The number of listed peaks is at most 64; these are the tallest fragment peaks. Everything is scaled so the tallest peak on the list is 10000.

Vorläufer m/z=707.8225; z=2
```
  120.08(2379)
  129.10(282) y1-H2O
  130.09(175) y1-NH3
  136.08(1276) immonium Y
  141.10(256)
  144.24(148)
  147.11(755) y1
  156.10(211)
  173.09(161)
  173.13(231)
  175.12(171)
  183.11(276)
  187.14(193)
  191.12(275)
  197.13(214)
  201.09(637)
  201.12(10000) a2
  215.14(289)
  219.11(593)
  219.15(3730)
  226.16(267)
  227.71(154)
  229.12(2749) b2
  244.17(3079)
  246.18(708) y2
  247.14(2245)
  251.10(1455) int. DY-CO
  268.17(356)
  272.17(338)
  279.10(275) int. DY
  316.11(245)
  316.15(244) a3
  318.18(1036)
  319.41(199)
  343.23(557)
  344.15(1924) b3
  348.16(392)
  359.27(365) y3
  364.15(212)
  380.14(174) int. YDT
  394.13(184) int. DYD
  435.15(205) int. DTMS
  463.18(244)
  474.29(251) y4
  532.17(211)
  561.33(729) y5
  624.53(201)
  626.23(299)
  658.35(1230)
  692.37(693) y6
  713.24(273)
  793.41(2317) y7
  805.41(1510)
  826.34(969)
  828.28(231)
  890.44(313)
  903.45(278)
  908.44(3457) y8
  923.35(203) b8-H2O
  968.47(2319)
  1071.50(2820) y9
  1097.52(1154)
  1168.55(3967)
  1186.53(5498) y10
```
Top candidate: DIDYDTMSDIVK [high]
Chemical formula: C60H95N13O24S
Calculated mass: 1413.6334 Da
Mass error: -2.1 ppm
Matched intensity: 53%
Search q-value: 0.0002
Protein match: Centromere/kinetochore protein zw10 homolog (LOC113501726, A0A7E5WDI9)
Organism: Trichoplusia ni
Measured neutral mass: 1413.630 Da

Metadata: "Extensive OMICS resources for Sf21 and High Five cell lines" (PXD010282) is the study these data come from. Organisms in this study: Spodoptera frugiperda and Trichoplusia ni. Sample details: strain: High Five; material: cells; extract: tryptic peptides, high pH reversed-phase prefractionated; method: MaxQuant Andromeda peak list, HCD FTMS. The protease used was trypsin. Peaks come from MaxQuant's processed lists, in which most multiply charged fragments are given as 1+.